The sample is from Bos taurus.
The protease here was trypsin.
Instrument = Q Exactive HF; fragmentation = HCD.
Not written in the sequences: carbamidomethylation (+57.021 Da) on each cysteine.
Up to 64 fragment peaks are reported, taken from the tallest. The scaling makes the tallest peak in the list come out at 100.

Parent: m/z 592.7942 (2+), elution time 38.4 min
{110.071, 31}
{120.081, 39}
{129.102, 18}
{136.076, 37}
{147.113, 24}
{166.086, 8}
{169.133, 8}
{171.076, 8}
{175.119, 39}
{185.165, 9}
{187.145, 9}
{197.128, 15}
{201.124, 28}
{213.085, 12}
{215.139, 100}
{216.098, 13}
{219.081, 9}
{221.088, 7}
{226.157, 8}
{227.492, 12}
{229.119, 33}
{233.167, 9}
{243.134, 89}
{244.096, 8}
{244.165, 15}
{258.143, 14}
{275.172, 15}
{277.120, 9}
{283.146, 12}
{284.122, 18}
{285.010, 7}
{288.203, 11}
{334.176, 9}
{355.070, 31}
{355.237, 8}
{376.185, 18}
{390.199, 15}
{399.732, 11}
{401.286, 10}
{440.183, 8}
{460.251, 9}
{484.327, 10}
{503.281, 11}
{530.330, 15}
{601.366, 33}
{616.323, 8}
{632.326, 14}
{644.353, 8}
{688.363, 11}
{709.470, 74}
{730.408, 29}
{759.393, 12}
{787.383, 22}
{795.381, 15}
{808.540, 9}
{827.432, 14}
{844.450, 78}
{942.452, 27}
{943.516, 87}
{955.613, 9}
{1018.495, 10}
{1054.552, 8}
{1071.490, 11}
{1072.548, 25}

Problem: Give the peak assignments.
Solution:
y1 +K	147.113
y2 +Q	275.172
y4 +LD	503.281
y5 +E	632.326
y7 +FY	942.452
y8 +E	1071.490
b2 +IE	243.134
b3 +F	390.199
b6 +YEL	795.381
y1-H2O	129.102
y2-NH3	258.143
a2	215.139
int(EFY)	440.183
immonium F	120.081
immonium Y	136.076

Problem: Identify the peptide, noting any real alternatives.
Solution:
1. IEFYELDQK [very strong]
Looks chimeric with: LEVNEAELLR [z=2] - y1 175.119, y2 288.203, y3 401.286, y4 530.330, y5 601.366, y6 730.408, y7 844.450, y8 943.516